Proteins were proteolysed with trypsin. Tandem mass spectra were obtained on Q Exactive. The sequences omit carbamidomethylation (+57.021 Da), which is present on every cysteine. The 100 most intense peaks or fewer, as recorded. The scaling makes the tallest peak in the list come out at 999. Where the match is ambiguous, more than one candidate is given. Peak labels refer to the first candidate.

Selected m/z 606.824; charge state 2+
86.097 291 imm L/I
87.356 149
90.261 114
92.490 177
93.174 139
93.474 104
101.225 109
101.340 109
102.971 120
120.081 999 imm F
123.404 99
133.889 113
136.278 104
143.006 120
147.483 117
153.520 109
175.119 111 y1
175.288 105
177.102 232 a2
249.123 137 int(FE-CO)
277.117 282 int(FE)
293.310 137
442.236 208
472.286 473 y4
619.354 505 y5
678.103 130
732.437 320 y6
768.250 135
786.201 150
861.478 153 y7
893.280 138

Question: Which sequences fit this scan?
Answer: GFFELFPTVR (very strong, 99%)

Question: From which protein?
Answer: Aspartyl aminopeptidase (DNPEP, A0A671YWU3), residues 488 to 497.

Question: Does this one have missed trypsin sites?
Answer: Zero.